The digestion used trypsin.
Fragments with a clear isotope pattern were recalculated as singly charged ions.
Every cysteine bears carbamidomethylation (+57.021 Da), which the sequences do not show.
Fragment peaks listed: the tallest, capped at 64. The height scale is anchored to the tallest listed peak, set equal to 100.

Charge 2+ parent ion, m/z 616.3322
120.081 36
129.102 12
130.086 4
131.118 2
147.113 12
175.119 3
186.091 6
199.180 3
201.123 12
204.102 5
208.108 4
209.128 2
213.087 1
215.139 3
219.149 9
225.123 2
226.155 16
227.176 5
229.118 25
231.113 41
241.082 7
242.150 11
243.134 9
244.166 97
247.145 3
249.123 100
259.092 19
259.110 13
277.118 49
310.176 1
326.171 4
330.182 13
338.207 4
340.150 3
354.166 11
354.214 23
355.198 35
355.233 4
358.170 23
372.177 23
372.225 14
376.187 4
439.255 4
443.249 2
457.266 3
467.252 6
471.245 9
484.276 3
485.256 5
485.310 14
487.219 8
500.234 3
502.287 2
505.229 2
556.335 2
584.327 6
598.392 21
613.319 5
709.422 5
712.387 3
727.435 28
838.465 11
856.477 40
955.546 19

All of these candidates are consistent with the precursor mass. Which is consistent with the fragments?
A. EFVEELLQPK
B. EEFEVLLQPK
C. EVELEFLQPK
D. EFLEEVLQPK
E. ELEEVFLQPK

Result: A, EFVEELLQPK.

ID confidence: 99%
Peak labels: {"120.081": "F immonium", "129.102": "y1-H2O", "130.086": "y1-NH3", "147.113": "y1", "199.180": "int(LL-CO)", "201.123": "int(VE-CO)", "215.139": "int(EL-CO)", "219.149": "int(FV-CO)", "225.123": "int(EL-H2O)", "226.155": "y2-H2O", "227.176": "int(LL)", "229.118": "int(VE)", "241.082": "int(EE-H2O)", "242.150": "int(LQ)", "243.134": "int(EL)", "244.166": "y2", "247.145": "int(FV)", "249.123": "a2", "259.092": "int(EE)", "259.110": "b2-H2O", "277.118": "b2", "354.166": "int(EEL-H2O)", "354.214": "y3-H2O", "355.198": "y3-NH3", "355.233": "int(LLQ)", "372.177": "int(EEL)", "372.225": "y3", "376.187": "b3", "471.245": "int(VEEL)", "484.276": "int(ELLQ)", "485.310": "y4", "487.219": "b4-H2O", "505.229": "b4", "598.392": "y5", "709.422": "y6-H2O", "727.435": "y6", "838.465": "y7-H2O", "856.477": "y7", "955.546": "y8"}